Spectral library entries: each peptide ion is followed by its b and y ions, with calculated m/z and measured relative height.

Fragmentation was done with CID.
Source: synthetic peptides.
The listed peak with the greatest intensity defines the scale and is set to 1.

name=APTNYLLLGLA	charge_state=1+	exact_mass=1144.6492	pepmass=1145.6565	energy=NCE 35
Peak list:
1. m/z=1074.619; ab=0.04; annotation=y10
2. m/z=1056.609; ab=1.00; annotation=b10
3. m/z=943.525; ab=0.31; annotation=b9
4. m/z=886.503; ab=0.34; annotation=b8
5. m/z=773.419; ab=0.13; annotation=b7
6. m/z=660.335; ab=0.07; annotation=b6
7. m/z=547.251; ab=0.04; annotation=b5

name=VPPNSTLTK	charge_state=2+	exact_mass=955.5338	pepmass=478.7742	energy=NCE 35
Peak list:
1. m/z=857.473; ab=0.02; annotation=y8
2. m/z=760.420; ab=0.67; annotation=y7
3. m/z=663.367; ab=0.01; annotation=y6
4. m/z=429.240; ab=1.00; annotation=y8(2+)
5. m/z=380.714; ab=0.11; annotation=y7(2+)
6. m/z=197.128; ab=0.11; annotation=b2

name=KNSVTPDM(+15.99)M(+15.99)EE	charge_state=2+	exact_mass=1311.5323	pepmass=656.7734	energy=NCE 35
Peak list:
1. m/z=1165.486; ab=0.02; annotation=b10
2. m/z=1070.402; ab=0.02; annotation=y9
3. m/z=1036.444; ab=0.04; annotation=b9
4. m/z=983.370; ab=0.02; annotation=y8
5. m/z=889.408; ab=0.03; annotation=b8
6. m/z=884.301; ab=0.44; annotation=y7
7. m/z=783.254; ab=1.00; annotation=y6
8. m/z=742.373; ab=0.04; annotation=b7
9. m/z=686.201; ab=0.01; annotation=y5
10. m/z=583.247; ab=0.16; annotation=b10(2+)
11. m/z=571.174; ab=0.04; annotation=y4
12. m/z=530.293; ab=0.71; annotation=b5
13. m/z=518.726; ab=0.01; annotation=b9(2+)
14. m/z=429.246; ab=0.17; annotation=b4
15. m/z=424.138; ab=0.02; annotation=y3
16. m/z=277.103; ab=0.01; annotation=y2
17. m/z=243.145; ab=0.02; annotation=b2

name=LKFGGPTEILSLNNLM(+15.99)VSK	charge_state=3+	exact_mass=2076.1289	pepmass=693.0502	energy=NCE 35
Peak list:
1. m/z=1256.725; ab=0.05; annotation=b12
2. m/z=1143.641; ab=0.11; annotation=b11
3. m/z=1134.619; ab=0.09; annotation=y10
4. m/z=1056.609; ab=0.22; annotation=b10
5. m/z=1021.535; ab=0.53; annotation=y9
6. m/z=982.530; ab=0.03; annotation=y18(2+)
7. m/z=966.019; ab=0.31; annotation=b18(2+)
8. m/z=943.525; ab=0.36; annotation=b9
9. m/z=934.503; ab=0.27; annotation=y8
10. m/z=922.503; ab=0.41; annotation=b17(2+)
11. m/z=918.482; ab=0.17; annotation=y17(2+)
12. m/z=872.969; ab=0.33; annotation=b16(2+)
13. m/z=844.948; ab=0.09; annotation=y16(2+)
14. m/z=830.441; ab=0.20; annotation=b8
15. m/z=821.419; ab=1.00; annotation=y7
16. m/z=816.437; ab=0.17; annotation=y15(2+)
17. m/z=799.451; ab=0.22; annotation=b15(2+)
18. m/z=787.927; ab=0.05; annotation=y14(2+)
19. m/z=742.909; ab=0.11; annotation=b14(2+)
20. m/z=739.400; ab=0.03; annotation=y13(2+)
21. m/z=707.376; ab=0.28; annotation=y6
22. m/z=701.398; ab=0.05; annotation=b7
23. m/z=685.888; ab=0.08; annotation=b13(2+)
24. m/z=628.866; ab=0.16; annotation=b12(2+)
25. m/z=624.355; ab=0.09; annotation=y11(2+)
26. m/z=600.350; ab=0.03; annotation=b6
27. m/z=593.333; ab=0.23; annotation=y5
28. m/z=572.324; ab=0.17; annotation=b11(2+)
29. m/z=567.813; ab=0.16; annotation=y10(2+)
30. m/z=528.808; ab=0.11; annotation=b10(2+)
31. m/z=511.271; ab=0.22; annotation=y9(2+)
32. m/z=503.298; ab=0.06; annotation=b5
33. m/z=480.249; ab=0.28; annotation=y4
34. m/z=472.266; ab=0.11; annotation=b9(2+)
35. m/z=467.755; ab=0.11; annotation=y8(2+)
36. m/z=446.276; ab=0.02; annotation=b4
37. m/z=415.724; ab=0.05; annotation=b8(2+)
38. m/z=411.213; ab=0.06; annotation=y7(2+)
39. m/z=333.213; ab=0.16; annotation=y3
40. m/z=242.186; ab=0.09; annotation=b2
41. m/z=234.145; ab=0.12; annotation=y2

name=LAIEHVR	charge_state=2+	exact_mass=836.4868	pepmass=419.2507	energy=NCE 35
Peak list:
1. m/z=724.410; ab=0.07; annotation=y6
2. m/z=663.382; ab=0.06; annotation=b6
3. m/z=653.373; ab=0.59; annotation=y5
4. m/z=564.314; ab=0.07; annotation=b5
5. m/z=540.289; ab=0.50; annotation=y4
6. m/z=427.255; ab=0.04; annotation=b4
7. m/z=411.246; ab=0.75; annotation=y3
8. m/z=362.709; ab=0.42; annotation=y6(2+)
9. m/z=332.195; ab=0.22; annotation=b6(2+)
10. m/z=327.190; ab=1.00; annotation=y5(2+)
11. m/z=298.213; ab=0.06; annotation=b3
12. m/z=274.187; ab=0.12; annotation=y2
13. m/z=270.648; ab=0.02; annotation=y4(2+)
14. m/z=185.128; ab=0.21; annotation=b2
15. m/z=175.119; ab=0.08; annotation=y1

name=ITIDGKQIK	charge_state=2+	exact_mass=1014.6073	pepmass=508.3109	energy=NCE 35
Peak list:
1. m/z=902.531; ab=0.11; annotation=y8
2. m/z=869.509; ab=0.15; annotation=b8
3. m/z=801.483; ab=0.70; annotation=y7
4. m/z=756.425; ab=0.07; annotation=b7
5. m/z=688.399; ab=0.56; annotation=y6
6. m/z=628.366; ab=0.03; annotation=b6
7. m/z=573.372; ab=0.34; annotation=y5
8. m/z=516.350; ab=0.02; annotation=y4
9. m/z=500.271; ab=0.27; annotation=b5
10. m/z=451.769; ab=1.00; annotation=y8(2+)
11. m/z=443.250; ab=0.20; annotation=b4
12. m/z=401.245; ab=0.85; annotation=y7(2+)
13. m/z=388.255; ab=0.04; annotation=y3
14. m/z=344.703; ab=0.05; annotation=y6(2+)
15. m/z=287.190; ab=0.05; annotation=y5(2+)
16. m/z=260.197; ab=0.04; annotation=y2
17. m/z=215.139; ab=0.23; annotation=b2
18. m/z=147.113; ab=0.02; annotation=y1

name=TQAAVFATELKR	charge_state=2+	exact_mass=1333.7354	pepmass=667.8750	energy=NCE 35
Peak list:
1. m/z=1160.631; ab=0.03; annotation=b11
2. m/z=1105.636; ab=0.43; annotation=y10
3. m/z=1034.599; ab=0.25; annotation=y9
4. m/z=1032.536; ab=0.03; annotation=b10
5. m/z=963.562; ab=0.39; annotation=y8
6. m/z=919.452; ab=0.02; annotation=b9
7. m/z=864.494; ab=1.00; annotation=y7
8. m/z=790.409; ab=0.01; annotation=b8
9. m/z=717.425; ab=0.35; annotation=y6
10. m/z=689.362; ab=0.02; annotation=b7
11. m/z=646.388; ab=0.25; annotation=y5
12. m/z=618.325; ab=0.03; annotation=b6
13. m/z=617.351; ab=0.05; annotation=y11(2+)
14. m/z=553.322; ab=0.31; annotation=y10(2+)
15. m/z=545.341; ab=0.08; annotation=y4
16. m/z=517.803; ab=0.05; annotation=y9(2+)
17. m/z=482.285; ab=0.03; annotation=y8(2+)
18. m/z=471.256; ab=0.08; annotation=b5
19. m/z=432.751; ab=0.03; annotation=y7(2+)
20. m/z=416.298; ab=0.06; annotation=y3
21. m/z=372.188; ab=0.10; annotation=b4
22. m/z=359.216; ab=0.02; annotation=y6(2+)
23. m/z=303.214; ab=0.03; annotation=y2
24. m/z=301.151; ab=0.14; annotation=b3
25. m/z=230.114; ab=0.12; annotation=b2